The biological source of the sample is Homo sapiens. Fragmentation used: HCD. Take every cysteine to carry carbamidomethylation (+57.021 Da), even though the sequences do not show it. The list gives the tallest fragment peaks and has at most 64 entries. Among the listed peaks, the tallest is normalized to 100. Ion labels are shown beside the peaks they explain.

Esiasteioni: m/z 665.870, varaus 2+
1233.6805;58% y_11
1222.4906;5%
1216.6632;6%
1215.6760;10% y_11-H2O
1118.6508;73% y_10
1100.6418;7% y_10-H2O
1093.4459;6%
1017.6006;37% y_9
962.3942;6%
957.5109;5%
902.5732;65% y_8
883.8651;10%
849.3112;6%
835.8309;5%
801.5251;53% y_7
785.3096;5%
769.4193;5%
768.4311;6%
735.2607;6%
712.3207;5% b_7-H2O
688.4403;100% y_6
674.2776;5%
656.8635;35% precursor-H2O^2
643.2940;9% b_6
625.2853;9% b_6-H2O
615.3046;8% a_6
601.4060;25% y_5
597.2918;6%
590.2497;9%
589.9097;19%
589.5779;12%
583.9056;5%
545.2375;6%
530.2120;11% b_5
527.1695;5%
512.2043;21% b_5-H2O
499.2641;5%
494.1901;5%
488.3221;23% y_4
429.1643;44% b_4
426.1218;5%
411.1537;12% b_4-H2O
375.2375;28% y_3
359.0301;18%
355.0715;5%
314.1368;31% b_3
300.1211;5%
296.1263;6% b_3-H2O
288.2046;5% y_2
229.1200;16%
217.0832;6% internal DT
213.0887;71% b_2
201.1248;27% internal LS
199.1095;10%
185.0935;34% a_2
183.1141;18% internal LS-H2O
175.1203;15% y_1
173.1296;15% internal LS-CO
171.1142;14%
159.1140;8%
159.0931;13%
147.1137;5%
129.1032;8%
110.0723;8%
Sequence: PDTDTLSLLSLR (99%)
Modifications: none | Elemental formula: C57H99N15O21 | Calculated mass: 1329.7140 Da | Explained intensity: 76% | From protein: SH3 domain-binding protein 5-like (SH3BP5L, Q7L8J4) | Position in protein: 328-339 | Species: Homo sapiens | Measured neutral mass: 1329.725 Da | Order taken from the database: none